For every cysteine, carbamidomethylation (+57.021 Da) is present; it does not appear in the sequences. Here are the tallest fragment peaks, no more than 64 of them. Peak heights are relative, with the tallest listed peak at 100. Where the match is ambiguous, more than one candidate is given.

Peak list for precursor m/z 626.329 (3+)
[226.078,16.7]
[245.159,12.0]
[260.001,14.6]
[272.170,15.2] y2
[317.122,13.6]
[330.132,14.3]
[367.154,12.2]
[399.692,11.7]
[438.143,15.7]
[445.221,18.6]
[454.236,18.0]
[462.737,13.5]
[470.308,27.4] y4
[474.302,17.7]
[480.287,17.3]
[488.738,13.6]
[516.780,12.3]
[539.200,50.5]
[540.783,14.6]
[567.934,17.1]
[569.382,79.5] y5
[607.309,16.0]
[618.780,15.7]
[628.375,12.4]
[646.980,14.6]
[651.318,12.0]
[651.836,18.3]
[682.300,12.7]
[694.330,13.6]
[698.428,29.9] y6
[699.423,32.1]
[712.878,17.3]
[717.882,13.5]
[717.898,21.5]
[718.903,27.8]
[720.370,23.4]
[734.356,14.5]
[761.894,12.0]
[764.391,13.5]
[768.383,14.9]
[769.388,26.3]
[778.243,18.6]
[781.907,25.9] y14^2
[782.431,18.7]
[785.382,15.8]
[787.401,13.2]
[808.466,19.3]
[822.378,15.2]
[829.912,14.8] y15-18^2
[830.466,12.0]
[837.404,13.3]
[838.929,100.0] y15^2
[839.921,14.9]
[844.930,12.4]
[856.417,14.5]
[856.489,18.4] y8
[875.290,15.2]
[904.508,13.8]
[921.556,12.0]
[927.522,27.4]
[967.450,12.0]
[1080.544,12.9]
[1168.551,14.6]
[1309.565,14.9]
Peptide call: TVNELQNLSSAEVVVPR with a sodium ion in place of a proton (+21.982 Da) (unlocalised)
Conf.: toss-up
Close rivals: nothing close

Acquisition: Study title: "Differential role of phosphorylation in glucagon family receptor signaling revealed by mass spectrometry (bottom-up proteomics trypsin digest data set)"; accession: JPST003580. Sample organism: Homo sapiens. Experimental condition: strain: FreeStyle 293-F; material: cells; treatment: biotinylated GCGR antagonist; dose: 1 µM; time: 10 min. Protease: trypsin.